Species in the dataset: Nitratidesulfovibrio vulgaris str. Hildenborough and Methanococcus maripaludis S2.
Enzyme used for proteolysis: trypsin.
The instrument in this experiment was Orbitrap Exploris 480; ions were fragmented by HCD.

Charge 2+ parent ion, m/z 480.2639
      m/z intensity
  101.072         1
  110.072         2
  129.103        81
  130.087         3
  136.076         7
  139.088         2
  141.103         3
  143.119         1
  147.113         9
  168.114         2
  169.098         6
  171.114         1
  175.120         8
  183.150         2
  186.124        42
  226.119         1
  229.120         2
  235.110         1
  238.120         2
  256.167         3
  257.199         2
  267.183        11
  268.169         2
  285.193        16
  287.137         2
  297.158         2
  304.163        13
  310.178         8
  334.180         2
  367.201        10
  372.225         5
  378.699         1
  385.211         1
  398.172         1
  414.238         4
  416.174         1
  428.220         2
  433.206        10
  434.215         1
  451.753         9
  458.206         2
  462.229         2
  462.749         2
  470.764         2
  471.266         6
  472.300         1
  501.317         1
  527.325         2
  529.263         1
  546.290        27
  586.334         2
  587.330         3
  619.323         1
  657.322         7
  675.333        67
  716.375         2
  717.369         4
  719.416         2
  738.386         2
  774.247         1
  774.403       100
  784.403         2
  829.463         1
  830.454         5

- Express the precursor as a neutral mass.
  The neutral mass is 958.513 Da, from (m/z − 1.00728) × 2.

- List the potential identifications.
  GKVEIEER
Probability correct: 0.99
Also possible: -

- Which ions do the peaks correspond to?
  {"175.120": "y1", "304.163": "y2", "433.206": "y3", "546.290": "y4", "675.333": "y5", "774.403": "y6", "451.753": "y7^2", "186.124": "b2", "285.193": "b3", "414.238": "b4", "527.325": "b5", "287.137": "y2-NH3", "529.263": "y4-NH3", "657.322": "y5-H2O", "378.699": "y6-H2O^2", "168.114": "b2-H2O", "169.098": "b2-NH3", "267.183": "b3-H2O", "268.169": "b3-NH3", "257.199": "a3", "229.120": "int. VE"}

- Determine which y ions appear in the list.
  y1, y2, y3, y4, y5, y6 and y7.

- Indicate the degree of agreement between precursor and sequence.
  Calc. m/z 480.2615, error +5.1 ppm.

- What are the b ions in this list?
  b2, b3, b4 and b5.

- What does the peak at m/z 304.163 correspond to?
  m/z 304.163 is y2: the last 2 residues (ER), charge 1+.